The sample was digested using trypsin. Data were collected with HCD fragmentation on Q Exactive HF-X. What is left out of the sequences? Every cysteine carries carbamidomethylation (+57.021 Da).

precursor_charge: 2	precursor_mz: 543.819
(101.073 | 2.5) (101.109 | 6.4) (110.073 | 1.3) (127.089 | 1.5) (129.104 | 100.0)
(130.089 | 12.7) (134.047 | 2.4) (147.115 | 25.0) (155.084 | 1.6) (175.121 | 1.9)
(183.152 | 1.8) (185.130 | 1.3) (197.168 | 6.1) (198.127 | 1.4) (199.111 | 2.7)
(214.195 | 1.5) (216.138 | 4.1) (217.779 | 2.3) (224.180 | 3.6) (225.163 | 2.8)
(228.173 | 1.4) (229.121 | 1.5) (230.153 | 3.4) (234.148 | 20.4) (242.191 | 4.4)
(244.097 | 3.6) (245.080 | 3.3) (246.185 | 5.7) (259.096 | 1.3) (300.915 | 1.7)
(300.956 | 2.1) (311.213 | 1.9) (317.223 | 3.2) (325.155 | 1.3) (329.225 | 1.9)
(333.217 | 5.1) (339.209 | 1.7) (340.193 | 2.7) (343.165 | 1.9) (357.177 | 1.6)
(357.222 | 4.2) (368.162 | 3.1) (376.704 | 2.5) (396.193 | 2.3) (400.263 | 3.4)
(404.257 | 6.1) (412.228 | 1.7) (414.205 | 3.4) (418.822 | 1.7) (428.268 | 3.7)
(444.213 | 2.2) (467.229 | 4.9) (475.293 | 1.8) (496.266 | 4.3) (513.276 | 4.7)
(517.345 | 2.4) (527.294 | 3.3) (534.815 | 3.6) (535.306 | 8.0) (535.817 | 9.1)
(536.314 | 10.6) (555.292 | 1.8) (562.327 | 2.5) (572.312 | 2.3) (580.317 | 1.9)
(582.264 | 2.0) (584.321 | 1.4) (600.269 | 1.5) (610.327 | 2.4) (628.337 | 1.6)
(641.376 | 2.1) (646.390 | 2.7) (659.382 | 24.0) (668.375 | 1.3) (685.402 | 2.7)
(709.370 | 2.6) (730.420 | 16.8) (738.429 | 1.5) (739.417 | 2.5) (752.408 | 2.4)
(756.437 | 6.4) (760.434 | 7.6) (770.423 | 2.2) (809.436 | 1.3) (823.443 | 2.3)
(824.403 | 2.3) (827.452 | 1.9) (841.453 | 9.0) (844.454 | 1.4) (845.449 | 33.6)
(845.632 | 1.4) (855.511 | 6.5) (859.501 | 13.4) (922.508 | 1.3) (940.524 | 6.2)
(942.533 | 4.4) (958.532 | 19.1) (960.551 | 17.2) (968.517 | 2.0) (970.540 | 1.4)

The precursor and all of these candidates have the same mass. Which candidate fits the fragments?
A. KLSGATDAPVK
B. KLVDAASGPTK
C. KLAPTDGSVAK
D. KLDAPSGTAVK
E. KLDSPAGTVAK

D fits best.

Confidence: 0.99
Matched peaks:
ion	m/z
y1-18	129.104
y9	845.449
y1	147.115
y7	659.382
y10	958.532
y8	730.420
y1-17	130.089
b9	841.453
precursor-17^2	535.306
a1	101.109
b10	940.524
y2	246.185
int. PSGTAV	513.276
b2	242.191
b3	357.222
precursor-18^2	534.815
b2-18	224.180
int. PSGTA	414.205
y4-18	400.263
y3	317.223
b2-17	225.163
b3-17	340.193
y6	562.327
b8-18^2	376.704
b8-18	752.408
b9-18	823.443
b8	770.423
y7-18	641.376
a3	329.225
int. PSGT	343.165
y5	475.293
b3-18	339.209
b9-18^2	412.228
a2	214.195
y2-18	228.173
b10-18	922.508